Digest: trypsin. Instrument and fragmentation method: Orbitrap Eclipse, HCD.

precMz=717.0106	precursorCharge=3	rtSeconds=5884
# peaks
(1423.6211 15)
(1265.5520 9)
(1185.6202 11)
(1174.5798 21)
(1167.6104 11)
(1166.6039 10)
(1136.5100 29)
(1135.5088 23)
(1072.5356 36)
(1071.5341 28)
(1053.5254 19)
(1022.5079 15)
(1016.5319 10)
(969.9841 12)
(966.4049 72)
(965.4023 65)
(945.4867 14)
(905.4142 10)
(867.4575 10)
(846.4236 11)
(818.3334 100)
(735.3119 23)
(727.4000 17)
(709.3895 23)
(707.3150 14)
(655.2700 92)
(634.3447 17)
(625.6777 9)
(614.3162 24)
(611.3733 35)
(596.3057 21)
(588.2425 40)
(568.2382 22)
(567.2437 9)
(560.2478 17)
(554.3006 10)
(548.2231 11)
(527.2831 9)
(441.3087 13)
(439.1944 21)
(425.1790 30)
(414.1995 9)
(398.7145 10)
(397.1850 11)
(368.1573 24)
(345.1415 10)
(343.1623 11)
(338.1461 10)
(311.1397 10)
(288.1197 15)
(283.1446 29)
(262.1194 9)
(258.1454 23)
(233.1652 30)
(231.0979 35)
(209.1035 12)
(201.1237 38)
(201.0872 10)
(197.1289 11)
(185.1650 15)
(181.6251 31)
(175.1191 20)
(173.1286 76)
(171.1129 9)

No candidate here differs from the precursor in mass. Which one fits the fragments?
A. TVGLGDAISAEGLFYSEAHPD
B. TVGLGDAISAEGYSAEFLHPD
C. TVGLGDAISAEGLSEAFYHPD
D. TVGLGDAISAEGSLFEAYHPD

A, namely TVGLGDAISAEGLFYSEAHPD. Totals of matched b and y ions: 13 for A, 8 for B, 9 for C and 8 for D.

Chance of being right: 0.99
Matched peaks:
y2	231.0979
y3	368.1573
y4	439.1944
y5	568.2382
y6	655.2700
y7	818.3334
y8	965.4023
y10	1135.5088
b2	201.1237
b3	258.1454
b7	614.3162
b8	727.4000
b12	1071.5341
b7-H2O	596.3057
b8-H2O	709.3895
b10-H2O	867.4575
b12-H2O	1053.5254
b13-H2O	1166.6039
a2	173.1286
internal GL	171.1129
internal AE	201.0872
internal AH	209.1035
internal FY-CO	283.1446
internal SAE	288.1197
internal FY	311.1397
internal EAH	338.1461
internal GLGD	343.1623
internal SAEG	345.1415
internal SEAH	425.1790
y8 iso1	966.4049
b12 iso1	1072.5356
y10 iso1	1136.5100
b13-H2O iso1	1167.6104